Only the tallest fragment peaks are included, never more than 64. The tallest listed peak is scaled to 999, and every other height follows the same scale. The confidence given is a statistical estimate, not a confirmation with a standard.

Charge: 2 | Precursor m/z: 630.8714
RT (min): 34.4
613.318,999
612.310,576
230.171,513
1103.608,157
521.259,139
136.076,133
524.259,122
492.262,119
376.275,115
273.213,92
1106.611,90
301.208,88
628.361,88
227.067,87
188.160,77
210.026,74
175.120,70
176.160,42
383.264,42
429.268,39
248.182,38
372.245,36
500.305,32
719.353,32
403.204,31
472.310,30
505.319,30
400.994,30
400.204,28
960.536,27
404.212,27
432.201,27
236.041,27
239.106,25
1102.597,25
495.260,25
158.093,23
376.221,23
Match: (+229.16)-AAGAQQEK(+229.16) (prob. 90%)
Modifications: a TMT 6/10/11-plex tag on the N-terminus and a TMT 6/10/11-plex tag on K8 | Formula: C48[13C]8H95N13[15N]2O17 | Monoisotopic mass: 1259.7239 Da | Share of listed intensity explained: 26% | Bond coverage: 7 of 7 | Specificity: one end was not made by the enzyme
Matched peaks:
- 230.171: cleaved tag
- 376.275: y1
- 273.213: a1
- 301.208: b1
- 628.361: b5
- 429.268: b3
- 372.245: b2
- 500.305: b4
- 472.310: a4
- 505.319: y2
- 960.536: y7

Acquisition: Protease: trypsin. Data were collected on Q Exactive HF.